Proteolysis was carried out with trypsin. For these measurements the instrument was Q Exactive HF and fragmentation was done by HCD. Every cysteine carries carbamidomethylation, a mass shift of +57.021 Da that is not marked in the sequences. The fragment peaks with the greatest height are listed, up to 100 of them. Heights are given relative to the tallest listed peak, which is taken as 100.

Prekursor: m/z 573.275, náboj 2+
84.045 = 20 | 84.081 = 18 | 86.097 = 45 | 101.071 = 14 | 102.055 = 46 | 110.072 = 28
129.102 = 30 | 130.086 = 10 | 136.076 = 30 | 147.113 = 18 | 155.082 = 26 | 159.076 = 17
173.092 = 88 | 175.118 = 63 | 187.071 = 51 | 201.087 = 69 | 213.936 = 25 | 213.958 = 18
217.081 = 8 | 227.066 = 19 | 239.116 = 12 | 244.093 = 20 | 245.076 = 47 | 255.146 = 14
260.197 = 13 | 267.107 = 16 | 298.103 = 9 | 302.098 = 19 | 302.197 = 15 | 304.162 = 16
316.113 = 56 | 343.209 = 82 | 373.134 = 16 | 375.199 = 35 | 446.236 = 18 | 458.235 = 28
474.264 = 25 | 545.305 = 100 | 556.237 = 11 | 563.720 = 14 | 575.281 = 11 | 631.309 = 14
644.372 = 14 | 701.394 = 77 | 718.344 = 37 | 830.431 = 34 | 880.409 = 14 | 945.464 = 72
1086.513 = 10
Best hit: AEDEGVAVAER
Est. probability: 0.99
Next best: none close
Modifications: none | Elemental formula: C46H76N14O20 | Order not shown by the fragments: A1-E2
Marked peaks: 175.118 [y1], 304.162 [y2], 375.199 [y3], 474.264 [y4], 545.305 [y5], 644.372 [y6], 701.394 [y7], 830.431 [y8], 945.464 [y9], 201.087 [b2], 316.113 [b3], 298.103 [b3-H2O], 173.092 [a2], 159.076 [int. EG-CO], 187.071 [int. EG], 217.081 [int. ED-CO], 227.066 [int. ED-H2O], 245.076 [int. ED], 302.098 [int. DEG], 84.045 [immonium E-H2O], 102.055 [immonium E]